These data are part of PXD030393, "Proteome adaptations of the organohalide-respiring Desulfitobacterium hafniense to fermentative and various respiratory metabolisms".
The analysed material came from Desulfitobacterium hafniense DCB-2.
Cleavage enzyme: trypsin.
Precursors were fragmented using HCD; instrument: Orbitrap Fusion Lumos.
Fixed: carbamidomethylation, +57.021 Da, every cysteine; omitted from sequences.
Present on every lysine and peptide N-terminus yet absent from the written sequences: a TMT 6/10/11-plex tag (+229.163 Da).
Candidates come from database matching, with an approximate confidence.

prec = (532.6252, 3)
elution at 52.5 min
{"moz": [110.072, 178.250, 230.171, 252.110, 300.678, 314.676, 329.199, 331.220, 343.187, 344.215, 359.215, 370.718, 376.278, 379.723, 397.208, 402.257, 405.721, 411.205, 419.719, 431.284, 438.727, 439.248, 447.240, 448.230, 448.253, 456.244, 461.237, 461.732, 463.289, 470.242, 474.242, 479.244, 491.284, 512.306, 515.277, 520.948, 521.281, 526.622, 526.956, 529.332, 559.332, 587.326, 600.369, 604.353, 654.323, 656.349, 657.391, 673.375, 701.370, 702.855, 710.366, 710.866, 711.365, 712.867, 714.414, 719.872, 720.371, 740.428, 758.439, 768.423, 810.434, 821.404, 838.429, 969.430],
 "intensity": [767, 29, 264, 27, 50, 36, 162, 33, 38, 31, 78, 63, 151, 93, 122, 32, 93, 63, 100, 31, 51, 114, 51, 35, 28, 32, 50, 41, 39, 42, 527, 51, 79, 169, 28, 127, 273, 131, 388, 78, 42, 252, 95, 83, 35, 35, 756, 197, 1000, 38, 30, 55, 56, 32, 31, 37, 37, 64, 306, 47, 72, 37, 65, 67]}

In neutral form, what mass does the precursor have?
(m/z − 1.00728) × 3 = 1594.854 Da.

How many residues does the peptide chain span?
It has 10 residues.

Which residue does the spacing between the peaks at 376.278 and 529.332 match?
The match is histidine (H) with oxidation: gap 153.054, residue mass 153.054.

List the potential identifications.
EDLNHTGAH(ox)K [90%]

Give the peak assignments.
110.072 Imm-H; 230.171 cleaved tag; 252.110 int NH; 329.199 y4²⁺; 331.220 a1; 359.215 b1; 370.718 y5-H2O²⁺; 376.278 y1; 379.723 y5²⁺; 411.205 b5-NH3²⁺; 419.719 b5²⁺; 439.248 y6-H2O²⁺; 448.253 y6²⁺; 461.237 b6-H2O²⁺; 461.732 b6-NH3²⁺; 470.242 b6²⁺; 474.242 b2; 512.306 y2-NH3; 526.622 precursor-H2O³⁺; 529.332 y2; 559.332 a3; 587.326 b3; 600.369 y3; 657.391 y4; 673.375 a4; 701.370 b4; 740.428 y5-H2O; 758.439 y5; 810.434 a5; 821.404 b5-NH3; 838.429 b5

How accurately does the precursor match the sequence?
From the calculated m/z, 532.6229, an error of +4.3 ppm follows.

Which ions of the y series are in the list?
y1, y2, y3, y4, y5 and y6.

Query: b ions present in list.
b1, b2, b3, b4, b5 and b6.

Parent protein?
Tryptophan synthase beta chain (trpB, B8FVH6), residues 85 to 94.